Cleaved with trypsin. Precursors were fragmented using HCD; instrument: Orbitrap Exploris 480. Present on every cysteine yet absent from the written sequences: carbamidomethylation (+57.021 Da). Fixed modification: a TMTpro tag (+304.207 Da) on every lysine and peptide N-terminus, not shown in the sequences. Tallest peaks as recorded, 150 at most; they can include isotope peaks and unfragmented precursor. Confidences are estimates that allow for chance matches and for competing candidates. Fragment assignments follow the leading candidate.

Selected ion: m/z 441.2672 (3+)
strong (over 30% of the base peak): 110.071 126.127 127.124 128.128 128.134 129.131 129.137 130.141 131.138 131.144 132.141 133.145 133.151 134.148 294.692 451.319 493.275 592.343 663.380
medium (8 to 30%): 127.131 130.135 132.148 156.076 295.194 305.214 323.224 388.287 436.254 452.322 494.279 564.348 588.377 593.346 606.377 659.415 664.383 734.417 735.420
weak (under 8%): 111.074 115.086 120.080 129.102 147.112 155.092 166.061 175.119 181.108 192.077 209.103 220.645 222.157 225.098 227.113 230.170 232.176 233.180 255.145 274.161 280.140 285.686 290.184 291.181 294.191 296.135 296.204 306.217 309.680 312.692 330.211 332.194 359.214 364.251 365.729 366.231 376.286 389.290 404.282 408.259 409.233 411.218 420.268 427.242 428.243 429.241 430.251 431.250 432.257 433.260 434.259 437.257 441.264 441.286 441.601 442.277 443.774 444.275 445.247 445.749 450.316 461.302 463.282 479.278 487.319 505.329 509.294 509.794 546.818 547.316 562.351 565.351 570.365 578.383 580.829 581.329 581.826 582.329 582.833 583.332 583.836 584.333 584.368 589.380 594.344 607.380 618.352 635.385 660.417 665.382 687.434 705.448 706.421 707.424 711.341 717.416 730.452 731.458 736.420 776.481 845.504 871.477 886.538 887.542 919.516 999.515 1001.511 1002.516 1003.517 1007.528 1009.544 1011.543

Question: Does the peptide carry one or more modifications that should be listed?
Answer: No modification to report.

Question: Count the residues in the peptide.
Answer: Peptide length = 7 residues.

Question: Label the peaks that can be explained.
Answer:
- imm. H, 110.07
- imm. H+i, 111.07
- reporter ion, 126.13
- reporter ion, 127.12
- reporter ion, 127.13
- reporter ion, 128.13
- reporter ion, 128.13
- reporter ion, 129.13
- reporter ion, 129.14
- reporter ion, 130.14
- reporter ion, 130.14
- reporter ion, 131.14
- reporter ion, 131.14
- reporter ion, 132.14
- reporter ion, 132.15
- reporter ion, 133.15
- reporter ion, 133.15
- reporter ion, 134.15
- internal AH-CO, 181.11
- internal AH, 209.10
- internal AAH, 280.14
- y2(2+), 294.69
- y2(2+)+i, 295.19
- tag ion, 305.21
- tag ion+i, 306.22
- y3(2+), 330.21
- y4(2+), 365.73
- y4(2+)+i, 366.23
- a1, 408.26
- b1, 436.25
- b1+i, 437.26
- precursor(3+), 441.26
- precursor(3+)+i, 441.60
- y6(2+), 443.77
- y6(2+)+i, 444.28
- y1, 451.32
- y1+i, 452.32
- b2, 493.28
- b2+i, 494.28
- a3, 564.35
- a3+i, 565.35
- y2-H2O, 570.37
- y2, 588.38
- y2+i, 589.38
- b3, 592.34
- b3+i, 593.35
- b3+2i, 594.34
- a4, 635.39
- y3, 659.42
- y3+i, 660.42
- b4, 663.38
- b4+i, 664.38
- b4+2i, 665.38
- a5, 706.42
- a5+i, 707.42
- y4, 730.45
- y4+i, 731.46
- b5, 734.42
- b5+i, 735.42
- b5+2i, 736.42
- b6, 871.48
- y6, 886.54
- y6+i, 887.54

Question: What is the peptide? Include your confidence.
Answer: MGVAAHK (99%)